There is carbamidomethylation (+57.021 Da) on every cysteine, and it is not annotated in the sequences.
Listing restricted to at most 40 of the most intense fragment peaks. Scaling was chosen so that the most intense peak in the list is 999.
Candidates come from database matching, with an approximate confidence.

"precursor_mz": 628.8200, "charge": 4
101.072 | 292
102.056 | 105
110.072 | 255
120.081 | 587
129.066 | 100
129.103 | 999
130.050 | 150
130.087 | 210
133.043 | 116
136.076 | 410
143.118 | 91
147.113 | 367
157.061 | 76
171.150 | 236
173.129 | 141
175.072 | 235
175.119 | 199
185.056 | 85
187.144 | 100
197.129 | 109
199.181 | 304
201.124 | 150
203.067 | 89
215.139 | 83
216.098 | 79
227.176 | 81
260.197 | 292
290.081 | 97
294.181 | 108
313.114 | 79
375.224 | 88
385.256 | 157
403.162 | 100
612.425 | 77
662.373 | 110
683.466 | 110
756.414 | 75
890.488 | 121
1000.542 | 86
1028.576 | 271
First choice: DSQICELKYDKQIDLSTVDLK via the M+1 peak (prob. 70%); or DSQICELKYDKQ[Deamidated]IDLSTVDLK (prob. 15%)
Protein match: Mesencephalic astrocyte-derived neurotrophic factor (MANF, P55145) | Residues: 113-133
Fragment assignments under the best match:
mz,ion
147.11,y_1+
260.20,y_2+
375.22,y_3+
662.37,y_6+
890.49,y_8+
203.07,b_2+
129.10,y_1-H2O+
130.09,y_1-NH3+
185.06,b_2-H2O+
313.11,b_3-H2O+
175.07,a_2+
403.16,ICE internal
101.07,imm. Q
102.06,imm. E
133.04,imm. C(cam)
136.08,imm. Y

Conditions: This sample is of Homo sapiens origin. The sample: material: peripheral blood mononuclear cells; treatment: inflammatory stimulation plus dexamethasone; extract: cytoplasmic proteins. Peptides were generated by digestion with trypsin. The peptide ions were fragmented by HCD.